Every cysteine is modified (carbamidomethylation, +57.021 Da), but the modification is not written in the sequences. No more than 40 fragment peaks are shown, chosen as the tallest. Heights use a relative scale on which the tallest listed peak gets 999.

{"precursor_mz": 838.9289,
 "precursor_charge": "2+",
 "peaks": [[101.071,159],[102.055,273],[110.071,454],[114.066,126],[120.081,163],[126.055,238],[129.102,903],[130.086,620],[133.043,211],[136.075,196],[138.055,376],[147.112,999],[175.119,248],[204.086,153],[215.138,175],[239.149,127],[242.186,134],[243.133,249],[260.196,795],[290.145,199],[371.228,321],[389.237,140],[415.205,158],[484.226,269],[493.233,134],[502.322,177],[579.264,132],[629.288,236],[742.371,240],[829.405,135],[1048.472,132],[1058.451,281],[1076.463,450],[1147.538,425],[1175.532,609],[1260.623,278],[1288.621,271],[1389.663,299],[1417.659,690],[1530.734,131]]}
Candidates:
  VRDEELSCSVLELK 99%
Intensity explained: 78%
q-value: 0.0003
Cleavage: one end was not made by the enzyme
Order not shown by the fragments: V1-E5, C8-S9
Peak identities:
147.112 y1
129.102 y1-H2O
260.196 y2
1417.659 b12
130.086 y1-NH3
1175.532 b10
1076.463 b9
1147.538 a10
371.228 y3-H2O
1389.663 a12
1058.451 b9-H2O
1260.623 a11
102.055 immonium E
1288.621 b11
243.133 internal-EL
742.371 b6
629.288 b5
133.043 immonium C(cam)
502.322 y4
215.138 internal-EL-CO
415.205 b7 2+
389.237 y3
829.405 b7
242.186 y2-H2O
1048.472 a9
579.264 b10-H2O 2+
1530.734 b13
239.149 b2-NH3

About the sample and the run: The sample material stems from Rattus norvegicus. Proteins were cut into peptides with trypsin.